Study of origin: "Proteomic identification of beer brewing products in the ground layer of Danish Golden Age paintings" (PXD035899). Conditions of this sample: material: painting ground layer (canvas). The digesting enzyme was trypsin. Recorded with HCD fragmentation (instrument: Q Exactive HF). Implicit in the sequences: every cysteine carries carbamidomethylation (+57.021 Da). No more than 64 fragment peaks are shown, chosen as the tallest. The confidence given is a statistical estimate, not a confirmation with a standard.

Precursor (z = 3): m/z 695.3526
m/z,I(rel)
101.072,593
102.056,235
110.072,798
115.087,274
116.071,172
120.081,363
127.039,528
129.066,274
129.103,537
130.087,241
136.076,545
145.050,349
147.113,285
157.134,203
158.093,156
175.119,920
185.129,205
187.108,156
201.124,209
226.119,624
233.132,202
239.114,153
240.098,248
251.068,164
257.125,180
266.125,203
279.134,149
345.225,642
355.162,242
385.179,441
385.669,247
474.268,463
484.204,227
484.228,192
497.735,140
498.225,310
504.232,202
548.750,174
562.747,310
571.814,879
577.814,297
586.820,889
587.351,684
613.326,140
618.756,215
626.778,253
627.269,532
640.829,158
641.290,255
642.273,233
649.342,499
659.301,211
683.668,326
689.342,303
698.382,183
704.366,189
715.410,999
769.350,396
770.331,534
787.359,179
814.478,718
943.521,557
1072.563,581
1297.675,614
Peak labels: 175.119 y_1, 345.225 y_3, 474.268 y_4, 587.351 y_5, 715.410 y_6, 814.478 y_7, 943.521 y_8, 1072.563 y_9, 1297.675 y_11, 649.342 y_11^2+, 257.125 b_2, 385.179 b_3, 659.301 b_5, 787.359 b_6, 158.093 y_1-NH3, 698.382 y_6-NH3, 640.829 y_11-NH3^2+, 704.366 y_12-H2O^2+, 239.114 b_2-H2O, 240.098 b_2-NH3, 504.232 b_4-H2O, 641.290 b_5-H2O, 642.273 b_5-NH3, 769.350 b_6-H2O, 770.331 b_6-NH3, 385.669 b_6-NH3^2+, 497.735 b_8-H2O^2+, 498.225 b_8-NH3^2+, 562.747 b_9-NH3^2+, 626.778 b_10-H2O^2+, 627.269 b_10-NH3^2+, 101.072 a_1, 689.342 precursor-H2O^3+, 226.119 internal-QP, 266.125 internal-QH, 355.162 internal-PQQ(+0.98), 484.204 internal-PQQ(+0.98)E, 102.056 imm E, 110.072 imm H
Best hit: QQQHHQPQQ(+0.98)EVQLEGLR, 0.90 / QQQHHQPQ(+0.98)QEVQLEGLR, 0.05
Error: +7.9 ppm | Intensity explained: 66% | Backbone bonds with an ion: 12 of 16 | Order taken from the database: P7-Q8, G15-L16